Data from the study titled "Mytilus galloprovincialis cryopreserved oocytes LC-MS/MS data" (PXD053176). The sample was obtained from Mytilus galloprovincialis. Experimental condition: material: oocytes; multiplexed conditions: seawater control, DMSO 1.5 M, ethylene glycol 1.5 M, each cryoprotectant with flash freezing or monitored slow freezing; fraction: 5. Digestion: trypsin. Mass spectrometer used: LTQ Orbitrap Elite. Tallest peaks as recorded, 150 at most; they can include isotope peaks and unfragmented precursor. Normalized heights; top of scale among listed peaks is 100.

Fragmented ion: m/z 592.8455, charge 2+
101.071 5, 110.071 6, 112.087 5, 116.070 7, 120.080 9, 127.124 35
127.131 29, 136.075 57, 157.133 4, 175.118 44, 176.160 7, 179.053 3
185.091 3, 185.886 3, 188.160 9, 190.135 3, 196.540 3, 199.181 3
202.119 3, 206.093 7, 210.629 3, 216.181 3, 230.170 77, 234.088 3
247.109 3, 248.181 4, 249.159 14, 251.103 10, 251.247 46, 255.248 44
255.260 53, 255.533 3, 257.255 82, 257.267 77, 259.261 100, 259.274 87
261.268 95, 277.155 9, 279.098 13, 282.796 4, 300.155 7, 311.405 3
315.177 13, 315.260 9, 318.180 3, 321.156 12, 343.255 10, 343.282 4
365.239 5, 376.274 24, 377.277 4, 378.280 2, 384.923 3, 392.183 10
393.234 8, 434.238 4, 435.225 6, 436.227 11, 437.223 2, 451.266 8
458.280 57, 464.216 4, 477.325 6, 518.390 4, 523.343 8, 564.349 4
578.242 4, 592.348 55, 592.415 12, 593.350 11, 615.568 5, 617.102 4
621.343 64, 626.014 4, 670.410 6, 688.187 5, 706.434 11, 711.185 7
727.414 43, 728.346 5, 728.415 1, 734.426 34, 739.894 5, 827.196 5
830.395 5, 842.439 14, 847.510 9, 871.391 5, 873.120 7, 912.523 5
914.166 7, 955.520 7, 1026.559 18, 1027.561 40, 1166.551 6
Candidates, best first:
1. (+229.16)-IDYILYR (prob. 99%)
PTMs: a TMT 6/10/11-plex tag on the N-terminus | Calculated monoisotopic mass: 1183.6804 Da | Precursor error: -3.3 ppm | Cleavages seen: 6 of 6 | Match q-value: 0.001
Peak labels: cleaved tag (230.17); b3 (621.34); b2 (458.28); imm. Y (136.08); y1 (175.12); y5 (727.41); reporter ion (127.12); b4 (734.43); reporter ion (127.13); y6 (842.44); y2-NH3 (321.16); a4 (706.43); internal DYI (392.18); b1 (343.26); b5 (847.51); a1 (315.26); y3 (451.27); imm. R-NH3 (112.09); y4 (564.35); y3-NH3 (434.24); y5 isotope (728.42)